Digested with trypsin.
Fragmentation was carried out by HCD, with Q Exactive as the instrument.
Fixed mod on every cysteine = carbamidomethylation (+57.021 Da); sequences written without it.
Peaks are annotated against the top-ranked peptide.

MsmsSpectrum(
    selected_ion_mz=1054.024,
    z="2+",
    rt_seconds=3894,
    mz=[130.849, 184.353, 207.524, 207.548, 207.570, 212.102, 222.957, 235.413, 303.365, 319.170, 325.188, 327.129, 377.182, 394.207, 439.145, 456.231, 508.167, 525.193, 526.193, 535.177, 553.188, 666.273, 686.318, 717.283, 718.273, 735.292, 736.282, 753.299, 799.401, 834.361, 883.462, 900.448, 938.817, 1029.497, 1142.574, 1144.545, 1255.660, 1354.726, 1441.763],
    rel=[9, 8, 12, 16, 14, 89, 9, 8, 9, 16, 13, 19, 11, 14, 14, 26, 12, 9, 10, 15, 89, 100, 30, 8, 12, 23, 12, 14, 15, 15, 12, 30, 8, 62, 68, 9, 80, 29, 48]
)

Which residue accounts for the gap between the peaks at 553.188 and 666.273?
The two peaks differ by 113.085; this matches leucine or isoleucine (L/I), residue mass 113.084.

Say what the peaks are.
* 666.273 = b6+
* 553.188 = b5+
* 212.102 = int(PN)
* 1255.660 = y11+
* 1142.574 = y10+
* 1029.497 = y9+
* 1441.763 = y13+
* 686.318 = y6+
* 900.448 = y8+
* 1354.726 = y12+
* 456.231 = y4+
* 735.292 = b7-H2O+
* 327.129 = int(DPN)
* 319.170 = y3+
* 834.361 = b8-H2O+
* 799.401 = y7+
* 535.177 = b5-H2O+
* 753.299 = b7+
* 439.145 = b4+
* 736.282 = b7-NH3+
* 883.462 = y16++
* 525.193 = a5+

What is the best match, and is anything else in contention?
(-17.03)-QDDPNLSVIIETLTEHGSR
Estimated probability: 99%

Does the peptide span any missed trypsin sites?
There are none.

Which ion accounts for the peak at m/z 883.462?
m/z 883.462 = y16++; the last 16 residues (PNLSVIIETLTEHGSR), charge 2+.

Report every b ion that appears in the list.
b4, b5, b6 and b7.

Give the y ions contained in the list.
y3, y4, y6, y7, y8, y9, y10, y11, y12, y13 and y16.